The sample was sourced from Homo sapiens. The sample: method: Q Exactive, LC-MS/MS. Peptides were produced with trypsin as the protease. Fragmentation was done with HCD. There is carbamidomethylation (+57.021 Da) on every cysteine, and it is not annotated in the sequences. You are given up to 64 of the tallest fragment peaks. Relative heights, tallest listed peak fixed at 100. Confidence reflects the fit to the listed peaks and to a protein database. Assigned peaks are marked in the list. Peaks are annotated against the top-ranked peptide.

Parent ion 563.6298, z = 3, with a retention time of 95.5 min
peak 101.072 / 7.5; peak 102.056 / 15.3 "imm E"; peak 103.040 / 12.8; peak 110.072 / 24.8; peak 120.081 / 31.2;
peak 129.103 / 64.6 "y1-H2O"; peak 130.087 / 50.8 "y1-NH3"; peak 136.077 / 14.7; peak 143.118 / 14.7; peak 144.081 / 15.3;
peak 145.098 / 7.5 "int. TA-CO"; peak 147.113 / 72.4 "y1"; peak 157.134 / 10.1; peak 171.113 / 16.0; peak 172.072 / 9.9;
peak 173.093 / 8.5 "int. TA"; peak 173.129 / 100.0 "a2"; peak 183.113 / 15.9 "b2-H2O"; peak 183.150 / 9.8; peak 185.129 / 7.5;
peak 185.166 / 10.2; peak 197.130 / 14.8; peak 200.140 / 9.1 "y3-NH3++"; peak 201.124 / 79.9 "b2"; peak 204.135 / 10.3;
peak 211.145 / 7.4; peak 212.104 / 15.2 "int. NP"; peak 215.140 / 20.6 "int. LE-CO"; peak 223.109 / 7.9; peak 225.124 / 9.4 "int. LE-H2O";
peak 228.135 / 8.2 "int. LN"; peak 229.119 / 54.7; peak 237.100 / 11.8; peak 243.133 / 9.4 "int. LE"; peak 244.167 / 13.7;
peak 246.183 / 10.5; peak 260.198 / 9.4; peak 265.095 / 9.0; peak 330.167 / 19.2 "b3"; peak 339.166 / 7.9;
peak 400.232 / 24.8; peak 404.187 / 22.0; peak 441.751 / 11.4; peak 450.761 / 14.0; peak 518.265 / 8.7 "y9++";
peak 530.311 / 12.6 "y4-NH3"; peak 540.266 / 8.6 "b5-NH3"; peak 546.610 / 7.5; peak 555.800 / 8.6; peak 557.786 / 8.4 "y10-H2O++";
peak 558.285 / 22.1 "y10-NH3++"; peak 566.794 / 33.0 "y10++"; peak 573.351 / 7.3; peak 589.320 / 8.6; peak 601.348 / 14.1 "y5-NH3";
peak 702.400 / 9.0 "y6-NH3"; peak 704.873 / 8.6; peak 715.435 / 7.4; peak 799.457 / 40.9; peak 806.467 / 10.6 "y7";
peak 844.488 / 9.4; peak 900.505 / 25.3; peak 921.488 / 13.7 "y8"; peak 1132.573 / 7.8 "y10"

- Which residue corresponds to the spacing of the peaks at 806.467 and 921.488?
  The gap amounts to 115.021; the matching residue is asparagine (N) with deamidation at residue mass 115.027.

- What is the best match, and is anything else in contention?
  SLELNPNN[Deamidated]STAMLRK (prob. 90%)

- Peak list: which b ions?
  b2 and b3.

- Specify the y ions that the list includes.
  y1, y7, y8, y9 and y10.